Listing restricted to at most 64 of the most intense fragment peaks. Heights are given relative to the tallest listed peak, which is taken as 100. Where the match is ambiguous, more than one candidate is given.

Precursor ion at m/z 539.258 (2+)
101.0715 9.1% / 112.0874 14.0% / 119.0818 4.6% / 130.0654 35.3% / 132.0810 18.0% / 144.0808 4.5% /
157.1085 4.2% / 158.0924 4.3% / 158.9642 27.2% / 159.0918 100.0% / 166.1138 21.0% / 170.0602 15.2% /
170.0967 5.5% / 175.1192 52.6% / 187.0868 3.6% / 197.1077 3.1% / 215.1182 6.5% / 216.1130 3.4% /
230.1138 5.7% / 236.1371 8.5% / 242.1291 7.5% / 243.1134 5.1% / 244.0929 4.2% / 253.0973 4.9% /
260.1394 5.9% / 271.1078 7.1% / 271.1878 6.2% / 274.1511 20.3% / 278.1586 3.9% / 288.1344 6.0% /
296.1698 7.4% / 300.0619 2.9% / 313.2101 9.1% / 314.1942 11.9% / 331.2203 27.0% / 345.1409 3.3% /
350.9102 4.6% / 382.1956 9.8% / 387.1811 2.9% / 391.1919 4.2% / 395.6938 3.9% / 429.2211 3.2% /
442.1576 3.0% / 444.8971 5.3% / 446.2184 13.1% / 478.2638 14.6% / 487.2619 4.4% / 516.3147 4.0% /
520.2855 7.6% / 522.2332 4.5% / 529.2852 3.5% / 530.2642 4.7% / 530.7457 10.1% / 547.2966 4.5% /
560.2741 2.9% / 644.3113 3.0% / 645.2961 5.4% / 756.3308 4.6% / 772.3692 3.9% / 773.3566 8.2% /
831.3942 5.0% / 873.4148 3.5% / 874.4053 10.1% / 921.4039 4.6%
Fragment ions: none made
Peptide call: unknown
Neutral mass: 1076.501 Da

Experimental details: Species of origin: Rattus norvegicus. Digest: trypsin.